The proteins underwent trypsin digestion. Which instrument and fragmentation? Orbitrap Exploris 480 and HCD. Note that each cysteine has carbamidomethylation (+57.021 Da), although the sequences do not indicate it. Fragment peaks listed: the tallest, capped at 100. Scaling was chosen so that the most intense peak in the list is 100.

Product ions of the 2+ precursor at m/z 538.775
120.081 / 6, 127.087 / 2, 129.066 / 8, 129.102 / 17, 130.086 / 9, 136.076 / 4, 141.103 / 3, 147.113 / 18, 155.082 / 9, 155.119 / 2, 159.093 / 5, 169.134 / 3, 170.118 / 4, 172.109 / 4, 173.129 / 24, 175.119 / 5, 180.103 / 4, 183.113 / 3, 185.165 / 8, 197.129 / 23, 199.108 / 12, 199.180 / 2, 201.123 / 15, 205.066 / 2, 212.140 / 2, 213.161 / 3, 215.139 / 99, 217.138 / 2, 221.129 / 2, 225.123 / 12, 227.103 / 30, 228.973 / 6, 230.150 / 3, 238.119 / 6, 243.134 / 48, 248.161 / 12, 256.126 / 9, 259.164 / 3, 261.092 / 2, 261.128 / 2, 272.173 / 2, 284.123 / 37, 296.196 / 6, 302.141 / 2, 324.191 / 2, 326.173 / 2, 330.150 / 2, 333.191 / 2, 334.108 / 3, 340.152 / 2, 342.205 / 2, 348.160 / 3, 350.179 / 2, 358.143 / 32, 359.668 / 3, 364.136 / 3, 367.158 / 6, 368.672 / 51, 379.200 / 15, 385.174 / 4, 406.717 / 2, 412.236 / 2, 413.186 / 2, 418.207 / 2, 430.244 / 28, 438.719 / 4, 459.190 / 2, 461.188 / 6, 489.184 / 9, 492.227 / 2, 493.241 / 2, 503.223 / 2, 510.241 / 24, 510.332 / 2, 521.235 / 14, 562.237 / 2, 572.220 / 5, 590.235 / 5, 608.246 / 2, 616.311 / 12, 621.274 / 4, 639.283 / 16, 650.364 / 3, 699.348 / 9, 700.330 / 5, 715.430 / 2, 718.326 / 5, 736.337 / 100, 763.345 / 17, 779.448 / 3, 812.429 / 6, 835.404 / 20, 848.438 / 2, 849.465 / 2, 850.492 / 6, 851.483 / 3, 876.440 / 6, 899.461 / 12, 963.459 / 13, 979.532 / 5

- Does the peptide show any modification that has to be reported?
  Yes. To be listed: oxidation on M4.

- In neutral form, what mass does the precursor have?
  From (m/z − 1.00728) × 2 we get 1075.535 Da.

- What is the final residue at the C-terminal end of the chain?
  Lysine, symbol K.

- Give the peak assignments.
  430.244: y3 | 173.129: a2 | 147.113: y1 | 763.345: y6 | 129.102: y1-H2O | 201.123: b2 | 963.459: y8 | 899.461: y8-CH4SO | 616.311: y5 | 699.348: y6-CH4SO | 130.086: y1-NH3 | 876.440: y7 | 812.429: y7-CH4SO | 296.196: b3-H2O | 159.093: W immonium | 438.719: y7^2 | 183.113: b2-H2O | 333.191: y2 | 412.236: y3-H2O | 406.717: y7-CH4SO^2

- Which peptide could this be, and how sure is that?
  ISIM[Oxidation]GEPWK
Match confidence: 99%

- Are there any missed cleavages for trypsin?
  None present.

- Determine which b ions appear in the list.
  b2.

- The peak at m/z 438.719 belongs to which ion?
  The identity of the m/z 438.719 peak is y7^2: the last 7 residues (IMGEPWK), charge 2+.

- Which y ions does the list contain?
  y1, y2, y3, y5, y6, y7 and y8.